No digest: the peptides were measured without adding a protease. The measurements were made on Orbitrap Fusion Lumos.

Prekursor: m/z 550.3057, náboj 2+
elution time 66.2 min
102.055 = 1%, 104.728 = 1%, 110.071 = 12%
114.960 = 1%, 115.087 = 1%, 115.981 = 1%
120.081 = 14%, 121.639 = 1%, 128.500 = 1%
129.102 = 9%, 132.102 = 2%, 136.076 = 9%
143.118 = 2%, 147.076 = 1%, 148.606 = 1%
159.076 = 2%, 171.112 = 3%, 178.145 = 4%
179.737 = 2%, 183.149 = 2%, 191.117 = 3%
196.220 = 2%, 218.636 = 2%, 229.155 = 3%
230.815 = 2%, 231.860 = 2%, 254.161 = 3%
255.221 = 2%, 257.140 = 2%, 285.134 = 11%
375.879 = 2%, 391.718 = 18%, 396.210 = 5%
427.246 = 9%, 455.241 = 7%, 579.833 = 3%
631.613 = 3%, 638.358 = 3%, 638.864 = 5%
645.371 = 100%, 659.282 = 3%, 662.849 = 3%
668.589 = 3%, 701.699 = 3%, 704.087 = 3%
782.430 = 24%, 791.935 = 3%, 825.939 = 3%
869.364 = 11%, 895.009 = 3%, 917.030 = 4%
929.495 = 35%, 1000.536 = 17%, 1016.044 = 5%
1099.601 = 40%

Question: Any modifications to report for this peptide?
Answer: No reportable modification.

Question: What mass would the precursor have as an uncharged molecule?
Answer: 1098.597 Da, which is the difference m/z − 1.00728 multiplied by 2.

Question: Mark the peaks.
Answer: 132.102 is y1 +L, 229.155 is y2 +P, 645.371 is y5 +PRY, 782.430 is y6 +H, 391.718 is y6(2+), 929.495 is y7 +F, 1000.536 is y8 +A, 171.112 is b2 +VA, 455.241 is b4 +FH, 143.118 is a2, 427.246 is a4, 1099.601 is parent, 254.161 is internal-PR, 257.140 is internal-FH-28, 285.134 is internal-FH, 110.071 is H immonium, 120.081 is F immonium, 136.076 is Y immonium

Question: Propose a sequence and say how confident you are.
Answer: VAFHPRYPL (near certain, 99%)